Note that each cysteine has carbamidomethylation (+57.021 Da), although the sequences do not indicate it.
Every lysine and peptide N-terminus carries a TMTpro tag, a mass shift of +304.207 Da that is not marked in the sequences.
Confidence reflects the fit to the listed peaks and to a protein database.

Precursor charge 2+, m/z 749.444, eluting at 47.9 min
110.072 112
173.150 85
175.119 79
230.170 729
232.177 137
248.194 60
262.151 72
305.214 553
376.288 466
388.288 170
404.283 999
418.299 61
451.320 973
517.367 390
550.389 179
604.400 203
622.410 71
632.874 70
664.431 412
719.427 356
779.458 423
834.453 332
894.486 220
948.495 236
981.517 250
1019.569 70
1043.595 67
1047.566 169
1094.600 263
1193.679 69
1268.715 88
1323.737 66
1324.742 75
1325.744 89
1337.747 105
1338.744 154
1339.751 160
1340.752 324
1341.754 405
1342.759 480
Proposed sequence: VLSN(+0.98)DNVK (0.99)
Modifications: deamidation on N4 | Elemental formula: C53[13C]14H114N12[15N]4O21 | Monoisotopic mass: 1496.8696 Da | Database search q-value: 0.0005 | From protein: Chaperonin 60 subunit beta 1, chloroplastic (CPN60B1, P21240) | Residues: 525-532 | Stretches of unproven order: none
Peak labels:
- b1, 404.283
- y1, 451.320
- whole tag, 305.214
- a1, 376.288
- y4, 779.458
- y3, 664.431
- b2, 517.367
- b4, 719.427
- b5, 834.453
- y7, 1094.600
- y6, 981.517
- b6, 948.495
- y5, 894.486
- b3, 604.400
- y2, 550.389
- b7, 1047.566
- a7, 1019.569

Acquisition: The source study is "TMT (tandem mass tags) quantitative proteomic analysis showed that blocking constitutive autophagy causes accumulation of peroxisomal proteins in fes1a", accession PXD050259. Organism: Arabidopsis thaliana. Sample conditions: material: seedlings; medium: MS solid medium. Cleavage enzyme: trypsin. Instrument: Q Exactive HF (fragmentation by HCD).